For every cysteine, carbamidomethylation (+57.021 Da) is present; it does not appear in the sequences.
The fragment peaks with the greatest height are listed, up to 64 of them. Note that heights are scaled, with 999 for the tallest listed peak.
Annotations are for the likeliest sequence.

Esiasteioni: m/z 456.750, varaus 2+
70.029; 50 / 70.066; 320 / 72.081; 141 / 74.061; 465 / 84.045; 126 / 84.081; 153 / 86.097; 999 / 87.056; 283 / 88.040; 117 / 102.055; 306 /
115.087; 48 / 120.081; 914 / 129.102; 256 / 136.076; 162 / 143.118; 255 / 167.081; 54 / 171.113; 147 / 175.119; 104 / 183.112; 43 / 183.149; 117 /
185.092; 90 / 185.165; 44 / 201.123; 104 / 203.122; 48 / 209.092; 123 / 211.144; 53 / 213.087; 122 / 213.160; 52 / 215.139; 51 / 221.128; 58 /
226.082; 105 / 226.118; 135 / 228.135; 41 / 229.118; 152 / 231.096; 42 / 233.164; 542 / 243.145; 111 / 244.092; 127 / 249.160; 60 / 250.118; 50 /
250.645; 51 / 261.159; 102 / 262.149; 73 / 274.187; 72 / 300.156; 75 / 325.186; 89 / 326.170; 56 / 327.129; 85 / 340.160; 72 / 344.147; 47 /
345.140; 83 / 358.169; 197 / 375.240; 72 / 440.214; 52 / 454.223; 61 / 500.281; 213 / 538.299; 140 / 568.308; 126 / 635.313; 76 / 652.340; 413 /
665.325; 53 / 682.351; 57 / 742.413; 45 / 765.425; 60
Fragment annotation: 175.119 is y1+, 262.149 is y2+, 538.299 is y4+, 652.340 is y5+, 765.425 is y6+, 261.159 is b2+, 635.313 is y5-NH3+, 233.164 is a2+, 183.112 is int(LS-H2O), 201.123 is int(LS), 228.135 is int(LN), 86.097 is Imm-L/I, 87.056 is Imm-N, 120.081 is Imm-F, 136.076 is Imm-Y
Suggested sequence: FLNYLSR [0.99]
Chemical formula: C43H65N11O11 | Calculated mass: 911.4865 Da | Matched intensity: 42% | Backbone bonds with an ion: 5 of 6 | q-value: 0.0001 | Source protein: Ryanodine receptor 1 (Ryr1, E9PZQ0) | Location: 4549-4555 | Order not fixed by the main ion series: Y4-L5

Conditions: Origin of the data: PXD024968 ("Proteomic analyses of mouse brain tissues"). Species: Mus musculus. The proteins were cleaved with trypsin. Instrument: Q Exactive HF, HCD.